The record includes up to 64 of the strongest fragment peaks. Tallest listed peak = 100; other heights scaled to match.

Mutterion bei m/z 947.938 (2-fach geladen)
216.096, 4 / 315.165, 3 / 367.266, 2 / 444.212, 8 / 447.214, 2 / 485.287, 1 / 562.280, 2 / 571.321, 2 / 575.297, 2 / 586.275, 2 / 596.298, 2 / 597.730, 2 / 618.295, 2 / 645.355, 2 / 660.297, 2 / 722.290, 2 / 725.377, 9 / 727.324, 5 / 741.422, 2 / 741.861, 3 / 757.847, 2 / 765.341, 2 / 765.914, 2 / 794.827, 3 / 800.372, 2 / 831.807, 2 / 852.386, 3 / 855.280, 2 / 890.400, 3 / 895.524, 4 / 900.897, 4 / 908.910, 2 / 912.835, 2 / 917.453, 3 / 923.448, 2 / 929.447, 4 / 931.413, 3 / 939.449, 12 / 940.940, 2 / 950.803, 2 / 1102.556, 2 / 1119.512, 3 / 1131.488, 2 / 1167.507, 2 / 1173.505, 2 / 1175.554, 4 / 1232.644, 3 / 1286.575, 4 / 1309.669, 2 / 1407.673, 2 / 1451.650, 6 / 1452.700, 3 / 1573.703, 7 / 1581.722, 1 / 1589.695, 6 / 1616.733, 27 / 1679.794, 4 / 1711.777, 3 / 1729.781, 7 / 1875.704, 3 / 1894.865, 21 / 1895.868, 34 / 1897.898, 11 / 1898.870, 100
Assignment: SQVEPADYKADEDPALF - secure
Mods: none
Share of listed intensity explained: 34%
Backbone bonds with an ion: 8 of 16
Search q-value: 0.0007
Protein: Phosphatidylinositol transfer protein beta isoform (PITPNB, P48739)
Location: 147-163
Organism: Homo sapiens
Peptide ends: one end was not made by the enzyme
Order not shown by the fragments: S1-Q2, P5-D7, K9-E12, D13-A15
What each peak is: 1895.868 prec+i; 1616.733 b15; 1894.865 prec; 444.212 b4; 1729.781 b16; 1451.650 y13; 727.324 b7; 1679.794 y15; 216.096 b2; 1711.777 b16-H2O; 890.400 b8; 315.165 b3; 562.280 y5

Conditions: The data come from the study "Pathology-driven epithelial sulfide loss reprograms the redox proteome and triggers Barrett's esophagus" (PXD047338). Biological source: Homo sapiens. Experimental condition: material: esophageal biopsy. enzyme=trypsin. Spectra were acquired on timsTOF Pro 2.